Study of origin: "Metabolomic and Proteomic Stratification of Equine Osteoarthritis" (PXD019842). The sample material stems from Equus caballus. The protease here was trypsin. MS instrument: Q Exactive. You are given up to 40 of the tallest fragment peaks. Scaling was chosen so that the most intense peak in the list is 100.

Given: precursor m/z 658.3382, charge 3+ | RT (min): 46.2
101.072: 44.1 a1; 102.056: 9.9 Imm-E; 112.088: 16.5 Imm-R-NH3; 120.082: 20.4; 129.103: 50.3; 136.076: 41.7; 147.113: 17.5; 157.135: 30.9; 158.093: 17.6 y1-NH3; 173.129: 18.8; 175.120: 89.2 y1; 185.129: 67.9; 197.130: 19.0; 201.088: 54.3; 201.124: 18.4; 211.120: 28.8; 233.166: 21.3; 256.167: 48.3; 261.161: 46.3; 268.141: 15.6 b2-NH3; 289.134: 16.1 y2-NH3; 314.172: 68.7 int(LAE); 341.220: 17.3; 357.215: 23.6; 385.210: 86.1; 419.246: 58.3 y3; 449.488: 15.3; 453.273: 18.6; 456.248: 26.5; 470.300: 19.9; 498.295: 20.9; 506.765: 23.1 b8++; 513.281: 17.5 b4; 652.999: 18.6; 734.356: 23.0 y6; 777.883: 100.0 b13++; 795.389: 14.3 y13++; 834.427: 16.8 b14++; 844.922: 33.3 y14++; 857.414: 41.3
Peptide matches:
- [Carbamidomethyl]-ARVEVERDNLAEDIMR, weak, 60%
- something unlisted, weak, 40%